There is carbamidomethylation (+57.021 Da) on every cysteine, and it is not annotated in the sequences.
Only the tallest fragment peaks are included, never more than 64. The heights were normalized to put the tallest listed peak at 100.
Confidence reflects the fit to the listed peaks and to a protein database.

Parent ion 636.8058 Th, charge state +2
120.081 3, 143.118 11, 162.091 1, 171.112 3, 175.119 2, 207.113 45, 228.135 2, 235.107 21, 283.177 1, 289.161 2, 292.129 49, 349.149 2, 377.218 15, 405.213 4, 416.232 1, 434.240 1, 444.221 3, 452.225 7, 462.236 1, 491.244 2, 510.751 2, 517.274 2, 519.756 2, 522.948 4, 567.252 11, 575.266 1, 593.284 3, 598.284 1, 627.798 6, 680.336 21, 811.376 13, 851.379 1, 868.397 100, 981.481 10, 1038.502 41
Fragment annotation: 175.119 -> y1+ +R | 289.161 -> y2+ +N | 452.225 -> y3+ +Y | 567.252 -> y4+ +D | 680.336 -> y5+ +L | 811.376 -> y6+ +M | 868.397 -> y7+ +G | 981.481 -> y8+ +I | 491.244 -> y8++ | 1038.502 -> y9+ +G | 519.756 -> y9++ | 235.107 -> b2+ +SF | 292.129 -> b3+ +G | 405.213 -> b4+ +I | 462.236 -> b5+ +G | 510.751 -> y9-H2O++ | 444.221 -> b5-H2O+ | 575.266 -> b6-H2O+ | 207.113 -> a2+ | 377.218 -> a4+ | 434.240 -> a5+ | 627.798 -> p-H2O++ | 143.118 -> int. GI-CO | 171.112 -> int. GI | 228.135 -> int. GIG | 120.081 -> imm. F
Peptide candidates:
1. SFGIGMLDYNR [confident, 99%]
Elemental formula: C56H85N15O17S
Explained intensity: 96%
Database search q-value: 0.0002
Neutral mass: 1271.597 Da

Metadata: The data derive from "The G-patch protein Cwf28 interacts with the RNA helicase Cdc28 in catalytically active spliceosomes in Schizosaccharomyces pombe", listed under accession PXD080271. The sample is from Schizosaccharomyces pombe. Conditions of this sample: strain: h- cwf28-TAP::KanMX4; genotype: Cwf28 C-terminally TAP-tagged; material: tandem affinity purification eluate from cells; treatment: bait: Cwf28-TAP; medium: YE + 5S, 32 °C; extract: tandem affinity purification, tryptic digest. Proteolysis: trypsin. Instrument used: LTQ Orbitrap Elite. Fragmentation used: HCD.